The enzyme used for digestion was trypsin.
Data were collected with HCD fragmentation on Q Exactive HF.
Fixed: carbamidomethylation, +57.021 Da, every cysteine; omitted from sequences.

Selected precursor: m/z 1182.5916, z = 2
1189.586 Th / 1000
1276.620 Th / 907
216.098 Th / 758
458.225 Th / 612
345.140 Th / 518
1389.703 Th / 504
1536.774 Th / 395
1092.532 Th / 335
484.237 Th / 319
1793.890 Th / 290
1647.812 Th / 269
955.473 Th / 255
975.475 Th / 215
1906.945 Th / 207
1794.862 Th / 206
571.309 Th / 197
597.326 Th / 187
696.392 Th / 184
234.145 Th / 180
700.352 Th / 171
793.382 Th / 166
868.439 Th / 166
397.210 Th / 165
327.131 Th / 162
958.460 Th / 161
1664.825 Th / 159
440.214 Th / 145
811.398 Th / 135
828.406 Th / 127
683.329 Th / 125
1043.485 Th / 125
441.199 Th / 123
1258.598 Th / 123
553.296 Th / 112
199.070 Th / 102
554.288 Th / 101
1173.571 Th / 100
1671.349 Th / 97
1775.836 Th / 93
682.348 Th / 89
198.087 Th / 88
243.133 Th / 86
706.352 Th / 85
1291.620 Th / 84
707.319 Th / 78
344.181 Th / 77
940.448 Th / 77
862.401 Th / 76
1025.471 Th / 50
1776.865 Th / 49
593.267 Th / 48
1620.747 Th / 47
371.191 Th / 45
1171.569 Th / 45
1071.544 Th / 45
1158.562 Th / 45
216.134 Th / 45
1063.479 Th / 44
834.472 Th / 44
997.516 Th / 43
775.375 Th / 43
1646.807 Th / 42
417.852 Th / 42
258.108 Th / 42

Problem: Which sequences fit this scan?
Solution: NTELLEQFISPHSGDVLSYSK (99%)

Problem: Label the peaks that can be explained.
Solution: 234.145 (y2); 397.210 (y3); 484.237 (y4); 597.326 (y5); 696.392 (y6); 868.439 (y8); 955.473 (y9); 1092.532 (y10); 1189.586 (y11); 1276.620 (y12); 1389.703 (y13); 1536.774 (y14); 1664.825 (y15); 1793.890 (y16); 1906.945 (y17); 216.098 (b2); 345.140 (b3); 458.225 (b4); 571.309 (b5); 700.352 (b6); 828.406 (b7); 975.475 (b8); 216.134 (y2-H2O); 1171.569 (y11-H2O); 1258.598 (y12-H2O); 1646.807 (y15-H2O); 1647.812 (y15-NH3); 198.087 (b2-H2O); 199.070 (b2-NH3); 327.131 (b3-H2O); 440.214 (b4-H2O); 441.199 (b4-NH3); 553.296 (b5-H2O); 554.288 (b5-NH3); 682.348 (b6-H2O); 683.329 (b6-NH3); 958.460 (b8-NH3); 1071.544 (b9-NH3); 1158.562 (b10-NH3); 243.133 (internal EL); 258.108 (internal EQ); 344.181 (internal TEL); 371.191 (internal LEQ); 593.267 (internal PHSGDV)

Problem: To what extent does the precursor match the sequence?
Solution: Compared with the calculated m/z (1182.5895), the error amounts to +1.8 ppm.

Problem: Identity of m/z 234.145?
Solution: The peak at m/z 234.145 is y2: the last 2 residues (SK), charge 1+.

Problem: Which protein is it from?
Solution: Small ribosomal subunit protein mS40 (mRpS18B, Q9VIN9), residues 137 to 157.

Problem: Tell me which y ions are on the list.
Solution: y2, y3, y4, y5, y6, y8, y9, y10, y11, y12, y13, y14, y15, y16 and y17.